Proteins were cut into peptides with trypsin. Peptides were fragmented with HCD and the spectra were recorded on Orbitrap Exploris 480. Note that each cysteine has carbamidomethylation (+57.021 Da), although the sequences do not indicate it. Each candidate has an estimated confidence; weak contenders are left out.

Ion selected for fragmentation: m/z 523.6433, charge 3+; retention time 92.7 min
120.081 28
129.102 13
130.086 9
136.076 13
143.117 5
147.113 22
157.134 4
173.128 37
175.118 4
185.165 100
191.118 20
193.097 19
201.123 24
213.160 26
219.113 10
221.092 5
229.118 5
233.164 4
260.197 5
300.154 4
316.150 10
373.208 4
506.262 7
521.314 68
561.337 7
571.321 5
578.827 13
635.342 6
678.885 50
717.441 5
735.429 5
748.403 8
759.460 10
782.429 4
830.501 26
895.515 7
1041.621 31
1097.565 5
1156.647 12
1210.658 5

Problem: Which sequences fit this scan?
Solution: VISLDPNIRPGFIK
Assignment confidence: 99%

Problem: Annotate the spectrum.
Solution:
m/z 185.165: a2
m/z 521.314: y9²⁺
m/z 678.885: y12²⁺
m/z 173.128: internal IS-CO
m/z 1041.621: y9
m/z 120.081: imm(F)
m/z 213.160: b2
m/z 201.123: internal IS
m/z 147.113: y1
m/z 129.102: y1-H2O
m/z 578.827: y10²⁺
m/z 1156.647: y10
m/z 316.150: internal SLD
m/z 130.086: y1-NH3
m/z 561.337: y5
m/z 260.197: y2
m/z 717.441: y6
m/z 229.118: internal LD
m/z 735.429: y13²⁺